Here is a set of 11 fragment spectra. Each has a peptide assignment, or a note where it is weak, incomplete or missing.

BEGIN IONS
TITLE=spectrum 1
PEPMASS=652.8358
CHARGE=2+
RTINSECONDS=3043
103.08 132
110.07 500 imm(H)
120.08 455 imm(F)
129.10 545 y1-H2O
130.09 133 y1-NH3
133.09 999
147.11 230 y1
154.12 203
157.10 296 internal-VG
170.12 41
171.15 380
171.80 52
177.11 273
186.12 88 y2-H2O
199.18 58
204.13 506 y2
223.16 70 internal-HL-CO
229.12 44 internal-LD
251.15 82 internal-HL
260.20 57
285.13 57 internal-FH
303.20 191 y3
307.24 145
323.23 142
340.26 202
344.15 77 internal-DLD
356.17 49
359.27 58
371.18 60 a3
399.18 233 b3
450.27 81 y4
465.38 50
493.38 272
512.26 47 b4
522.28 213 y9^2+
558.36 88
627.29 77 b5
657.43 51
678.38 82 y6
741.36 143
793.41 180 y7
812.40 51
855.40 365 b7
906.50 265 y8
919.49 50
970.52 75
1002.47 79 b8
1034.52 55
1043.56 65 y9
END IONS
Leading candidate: (+43.01)-AFHLDLDFVGK (prob. 0.80)

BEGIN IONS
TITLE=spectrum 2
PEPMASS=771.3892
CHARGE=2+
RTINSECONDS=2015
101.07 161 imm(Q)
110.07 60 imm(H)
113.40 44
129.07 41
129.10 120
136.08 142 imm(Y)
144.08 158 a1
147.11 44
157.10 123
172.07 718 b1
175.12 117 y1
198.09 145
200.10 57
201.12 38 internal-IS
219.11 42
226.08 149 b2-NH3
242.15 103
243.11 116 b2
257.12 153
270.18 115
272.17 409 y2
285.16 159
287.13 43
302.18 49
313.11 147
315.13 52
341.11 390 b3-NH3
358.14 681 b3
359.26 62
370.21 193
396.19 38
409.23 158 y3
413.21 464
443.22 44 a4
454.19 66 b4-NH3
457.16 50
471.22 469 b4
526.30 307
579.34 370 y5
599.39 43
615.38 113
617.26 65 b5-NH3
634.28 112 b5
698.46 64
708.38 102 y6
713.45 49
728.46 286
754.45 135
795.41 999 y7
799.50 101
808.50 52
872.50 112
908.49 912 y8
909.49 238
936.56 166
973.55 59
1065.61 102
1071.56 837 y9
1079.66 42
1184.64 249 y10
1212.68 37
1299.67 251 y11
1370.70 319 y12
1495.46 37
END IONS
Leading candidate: (+43.01)-QADLYISEGLHPR (prob. 0.85)

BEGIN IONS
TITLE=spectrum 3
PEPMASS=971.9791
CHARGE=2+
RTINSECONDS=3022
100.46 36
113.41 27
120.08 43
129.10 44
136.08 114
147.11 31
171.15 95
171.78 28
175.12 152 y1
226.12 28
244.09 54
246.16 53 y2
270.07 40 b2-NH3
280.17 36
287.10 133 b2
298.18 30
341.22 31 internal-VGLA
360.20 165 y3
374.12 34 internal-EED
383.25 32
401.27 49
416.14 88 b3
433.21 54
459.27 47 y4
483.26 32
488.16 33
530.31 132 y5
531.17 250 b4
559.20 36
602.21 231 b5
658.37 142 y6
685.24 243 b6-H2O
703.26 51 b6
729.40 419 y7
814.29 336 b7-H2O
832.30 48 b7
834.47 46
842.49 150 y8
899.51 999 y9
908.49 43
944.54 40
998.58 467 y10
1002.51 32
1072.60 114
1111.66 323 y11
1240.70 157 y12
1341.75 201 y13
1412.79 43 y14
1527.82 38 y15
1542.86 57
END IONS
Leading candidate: (+43.01)-NEEDATELVGLAQAVNAR (prob. 0.90)

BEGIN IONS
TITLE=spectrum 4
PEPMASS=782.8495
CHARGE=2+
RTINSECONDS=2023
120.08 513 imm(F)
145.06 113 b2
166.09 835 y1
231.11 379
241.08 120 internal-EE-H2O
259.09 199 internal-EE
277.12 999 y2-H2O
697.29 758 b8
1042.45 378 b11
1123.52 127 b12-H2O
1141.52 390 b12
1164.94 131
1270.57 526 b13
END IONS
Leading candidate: GSGGTAEHPFTVEEF (prob. 0.90)

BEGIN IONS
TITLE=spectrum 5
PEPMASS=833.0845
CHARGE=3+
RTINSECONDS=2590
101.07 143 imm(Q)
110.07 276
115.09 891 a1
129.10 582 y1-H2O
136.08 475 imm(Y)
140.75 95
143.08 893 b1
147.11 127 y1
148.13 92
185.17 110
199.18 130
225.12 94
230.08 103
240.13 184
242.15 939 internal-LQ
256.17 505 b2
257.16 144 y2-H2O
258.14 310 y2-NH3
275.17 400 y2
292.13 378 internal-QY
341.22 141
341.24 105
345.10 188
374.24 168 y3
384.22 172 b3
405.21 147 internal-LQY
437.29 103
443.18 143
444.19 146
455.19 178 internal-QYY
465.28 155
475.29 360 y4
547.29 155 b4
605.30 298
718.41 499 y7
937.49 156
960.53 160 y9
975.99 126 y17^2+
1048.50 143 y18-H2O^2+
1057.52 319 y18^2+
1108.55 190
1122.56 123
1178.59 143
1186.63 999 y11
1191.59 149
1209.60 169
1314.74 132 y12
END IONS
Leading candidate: (+43.01)-VLQYYQESEKPEELGSVTVQK (prob. 0.85)

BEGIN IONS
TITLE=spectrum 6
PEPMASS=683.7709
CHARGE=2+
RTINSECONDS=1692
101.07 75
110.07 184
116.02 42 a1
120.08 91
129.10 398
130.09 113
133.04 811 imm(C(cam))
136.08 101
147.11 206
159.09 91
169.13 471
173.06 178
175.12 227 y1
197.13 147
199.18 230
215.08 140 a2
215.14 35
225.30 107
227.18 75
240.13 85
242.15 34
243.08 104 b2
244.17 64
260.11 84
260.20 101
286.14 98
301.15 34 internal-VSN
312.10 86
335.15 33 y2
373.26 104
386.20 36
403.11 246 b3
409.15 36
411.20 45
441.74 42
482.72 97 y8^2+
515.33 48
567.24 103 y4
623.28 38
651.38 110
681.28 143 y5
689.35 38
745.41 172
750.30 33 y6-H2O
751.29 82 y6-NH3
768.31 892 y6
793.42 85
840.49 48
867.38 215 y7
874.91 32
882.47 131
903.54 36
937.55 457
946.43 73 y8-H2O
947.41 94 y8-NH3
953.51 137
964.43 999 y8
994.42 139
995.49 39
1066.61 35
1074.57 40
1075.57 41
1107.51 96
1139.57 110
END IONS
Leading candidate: C(+39.99)VC(+57.02)PVSNTMC(+57.02)R (prob. 0.75)

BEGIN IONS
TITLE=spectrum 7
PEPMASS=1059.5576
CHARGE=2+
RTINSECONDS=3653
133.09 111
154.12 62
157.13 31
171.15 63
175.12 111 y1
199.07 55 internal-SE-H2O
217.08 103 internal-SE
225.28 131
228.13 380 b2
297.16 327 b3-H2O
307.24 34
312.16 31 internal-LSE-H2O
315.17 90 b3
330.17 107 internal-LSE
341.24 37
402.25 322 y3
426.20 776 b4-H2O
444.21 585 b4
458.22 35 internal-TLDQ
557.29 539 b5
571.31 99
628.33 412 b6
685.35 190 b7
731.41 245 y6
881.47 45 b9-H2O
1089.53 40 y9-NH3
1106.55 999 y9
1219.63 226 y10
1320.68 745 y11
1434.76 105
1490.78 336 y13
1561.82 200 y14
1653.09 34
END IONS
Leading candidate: (+43.01)-ALSEIAGITLPYDTLDQVR (prob. 0.90)

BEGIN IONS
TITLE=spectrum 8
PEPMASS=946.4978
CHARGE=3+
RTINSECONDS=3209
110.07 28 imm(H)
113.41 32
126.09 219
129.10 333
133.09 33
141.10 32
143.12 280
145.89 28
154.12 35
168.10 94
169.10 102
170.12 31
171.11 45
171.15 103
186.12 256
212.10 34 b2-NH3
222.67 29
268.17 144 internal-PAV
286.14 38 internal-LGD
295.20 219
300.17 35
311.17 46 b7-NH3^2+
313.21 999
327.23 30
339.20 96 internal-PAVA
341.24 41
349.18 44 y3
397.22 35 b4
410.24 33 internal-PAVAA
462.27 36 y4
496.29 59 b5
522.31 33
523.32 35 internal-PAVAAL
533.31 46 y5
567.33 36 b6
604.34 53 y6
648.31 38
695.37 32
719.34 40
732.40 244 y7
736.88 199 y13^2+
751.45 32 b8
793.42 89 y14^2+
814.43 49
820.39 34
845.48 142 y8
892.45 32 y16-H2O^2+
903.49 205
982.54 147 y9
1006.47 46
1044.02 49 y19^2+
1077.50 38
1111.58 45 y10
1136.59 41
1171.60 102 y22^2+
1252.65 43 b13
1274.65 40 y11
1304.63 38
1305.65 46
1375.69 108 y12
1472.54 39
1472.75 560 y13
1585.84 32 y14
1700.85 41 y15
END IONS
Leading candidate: (+43.01)-GKPAVAALGDLTDLPTYEHIQAALSSR (prob. 0.70)

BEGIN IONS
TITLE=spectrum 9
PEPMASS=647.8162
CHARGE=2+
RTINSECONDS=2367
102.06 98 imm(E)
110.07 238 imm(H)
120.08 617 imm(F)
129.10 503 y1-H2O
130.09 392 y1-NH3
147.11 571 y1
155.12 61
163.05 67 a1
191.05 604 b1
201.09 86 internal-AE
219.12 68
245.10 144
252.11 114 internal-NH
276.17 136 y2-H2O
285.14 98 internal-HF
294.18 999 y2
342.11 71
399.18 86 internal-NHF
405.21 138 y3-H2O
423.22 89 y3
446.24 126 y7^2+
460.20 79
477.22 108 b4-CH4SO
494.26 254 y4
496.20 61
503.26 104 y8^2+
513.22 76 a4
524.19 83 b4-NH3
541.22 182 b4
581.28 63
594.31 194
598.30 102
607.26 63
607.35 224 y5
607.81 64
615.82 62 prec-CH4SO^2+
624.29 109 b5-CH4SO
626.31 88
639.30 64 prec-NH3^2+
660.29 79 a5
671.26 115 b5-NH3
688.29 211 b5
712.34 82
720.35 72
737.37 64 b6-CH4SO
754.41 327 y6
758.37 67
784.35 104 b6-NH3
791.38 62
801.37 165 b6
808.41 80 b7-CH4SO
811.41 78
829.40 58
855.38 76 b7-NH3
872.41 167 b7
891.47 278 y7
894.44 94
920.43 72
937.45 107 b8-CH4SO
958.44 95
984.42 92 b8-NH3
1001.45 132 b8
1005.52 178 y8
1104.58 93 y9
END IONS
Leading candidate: (+43.01)-M(+15.99)VNHFIAEFK (prob. 0.90)

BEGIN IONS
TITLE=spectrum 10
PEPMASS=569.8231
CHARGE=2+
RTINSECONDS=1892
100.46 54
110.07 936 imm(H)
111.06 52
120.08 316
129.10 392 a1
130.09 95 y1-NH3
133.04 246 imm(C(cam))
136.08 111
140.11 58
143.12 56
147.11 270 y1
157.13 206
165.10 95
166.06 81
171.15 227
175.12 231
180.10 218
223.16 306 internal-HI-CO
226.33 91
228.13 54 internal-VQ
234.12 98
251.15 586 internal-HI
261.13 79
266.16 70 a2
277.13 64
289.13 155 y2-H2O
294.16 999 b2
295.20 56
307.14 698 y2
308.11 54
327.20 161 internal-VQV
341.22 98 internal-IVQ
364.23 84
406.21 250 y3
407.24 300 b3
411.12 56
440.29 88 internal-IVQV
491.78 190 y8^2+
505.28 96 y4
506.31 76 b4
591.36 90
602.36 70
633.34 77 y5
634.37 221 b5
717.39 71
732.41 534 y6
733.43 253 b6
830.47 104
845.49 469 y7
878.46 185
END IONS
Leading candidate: (+43.01)-LHIVQVVC(+57.02)K (prob. 0.85)

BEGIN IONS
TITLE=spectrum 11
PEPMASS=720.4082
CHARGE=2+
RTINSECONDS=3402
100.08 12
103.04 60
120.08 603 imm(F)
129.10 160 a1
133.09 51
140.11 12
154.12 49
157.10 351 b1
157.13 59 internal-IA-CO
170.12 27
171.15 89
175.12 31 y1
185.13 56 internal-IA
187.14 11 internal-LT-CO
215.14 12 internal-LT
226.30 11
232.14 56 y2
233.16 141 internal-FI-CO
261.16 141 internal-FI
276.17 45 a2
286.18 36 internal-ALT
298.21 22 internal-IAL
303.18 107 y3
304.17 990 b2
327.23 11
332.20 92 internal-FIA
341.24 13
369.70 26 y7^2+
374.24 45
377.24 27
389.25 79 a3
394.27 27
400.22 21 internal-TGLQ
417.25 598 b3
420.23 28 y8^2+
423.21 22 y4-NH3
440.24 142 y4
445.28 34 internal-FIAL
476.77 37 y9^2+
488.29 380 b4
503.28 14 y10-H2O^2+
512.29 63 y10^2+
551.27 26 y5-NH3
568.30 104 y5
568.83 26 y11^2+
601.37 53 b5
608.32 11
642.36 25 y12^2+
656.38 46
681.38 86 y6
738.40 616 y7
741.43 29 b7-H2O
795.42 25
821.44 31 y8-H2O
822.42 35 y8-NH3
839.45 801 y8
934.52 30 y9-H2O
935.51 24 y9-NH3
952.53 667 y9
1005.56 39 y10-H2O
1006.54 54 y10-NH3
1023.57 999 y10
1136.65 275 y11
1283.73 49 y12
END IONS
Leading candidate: (+43.01)-LFIALTGLQHAGR (prob. 0.90)

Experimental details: The sample derives from Mus musculus. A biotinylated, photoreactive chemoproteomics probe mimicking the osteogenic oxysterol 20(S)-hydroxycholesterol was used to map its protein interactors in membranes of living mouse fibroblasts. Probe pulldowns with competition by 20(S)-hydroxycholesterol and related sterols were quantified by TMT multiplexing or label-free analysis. Conditions of this sample: strain: NIH3T3; material: cell lysate; extract: biotinylated 20(S)-hydroxycholesterol probe pulldown. enzyme=trypsin. Fragmented using HCD.